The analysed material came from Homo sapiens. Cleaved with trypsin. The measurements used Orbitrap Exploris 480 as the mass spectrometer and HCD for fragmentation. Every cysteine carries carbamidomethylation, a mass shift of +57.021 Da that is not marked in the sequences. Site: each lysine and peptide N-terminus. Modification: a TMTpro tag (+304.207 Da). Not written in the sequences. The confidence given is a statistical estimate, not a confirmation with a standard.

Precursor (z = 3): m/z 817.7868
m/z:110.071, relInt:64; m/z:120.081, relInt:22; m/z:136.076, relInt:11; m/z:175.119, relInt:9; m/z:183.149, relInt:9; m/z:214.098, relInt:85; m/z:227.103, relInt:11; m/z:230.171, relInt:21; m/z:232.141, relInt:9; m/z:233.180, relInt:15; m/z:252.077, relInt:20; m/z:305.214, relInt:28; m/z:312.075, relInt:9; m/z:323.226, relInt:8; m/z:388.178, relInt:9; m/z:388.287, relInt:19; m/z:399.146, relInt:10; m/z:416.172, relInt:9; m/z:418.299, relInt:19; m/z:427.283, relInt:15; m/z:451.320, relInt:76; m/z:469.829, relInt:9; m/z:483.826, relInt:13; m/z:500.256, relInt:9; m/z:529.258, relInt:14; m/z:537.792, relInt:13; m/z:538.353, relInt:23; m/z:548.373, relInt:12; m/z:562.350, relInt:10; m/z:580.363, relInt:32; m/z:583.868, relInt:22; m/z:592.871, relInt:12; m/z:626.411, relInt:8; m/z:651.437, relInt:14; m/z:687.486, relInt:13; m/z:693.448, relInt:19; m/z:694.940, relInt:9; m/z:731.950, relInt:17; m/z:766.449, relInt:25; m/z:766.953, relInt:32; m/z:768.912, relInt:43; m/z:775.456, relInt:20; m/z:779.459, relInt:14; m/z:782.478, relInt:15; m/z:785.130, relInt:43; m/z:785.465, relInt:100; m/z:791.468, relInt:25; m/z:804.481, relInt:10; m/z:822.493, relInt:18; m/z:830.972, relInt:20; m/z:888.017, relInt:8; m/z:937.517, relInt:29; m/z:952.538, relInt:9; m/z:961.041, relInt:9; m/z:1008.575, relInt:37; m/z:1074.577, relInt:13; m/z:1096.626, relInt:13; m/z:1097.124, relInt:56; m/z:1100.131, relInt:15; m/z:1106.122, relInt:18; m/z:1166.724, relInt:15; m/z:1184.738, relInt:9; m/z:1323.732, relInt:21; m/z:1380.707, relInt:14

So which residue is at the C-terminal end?
Lysine, i.e. K.

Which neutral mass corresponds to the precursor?
The neutral mass is 2450.339 Da, from (m/z − 1.00728) × 3.

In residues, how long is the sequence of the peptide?
Residues: 15.

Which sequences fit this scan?
LLRPS[Phospho]LAELHDELEK - secure, 99%

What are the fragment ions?
451.320 y1, 580.363 y2, 693.448 y3, 822.493 y4, 937.517 y5, 1074.577 y6, 537.792 y6(2+), 418.299 b1, 687.486 b3, 562.350 y2-H2O, 804.481 y4-H2O, 427.283 b5-H3PO4(2+), 483.826 b6-H3PO4(2+), 1166.724 b8-H3PO4, 583.868 b8-H3PO4(2+), 766.449 b11-H3PO4(2+), 830.972 b12-H3PO4(2+), 785.130 parent-H3PO4(3+), 110.071 immonium H, 305.214 whole tag, 766.953 b11-H3PO4(2+) 13C, 785.465 parent-H3PO4(3+) 13C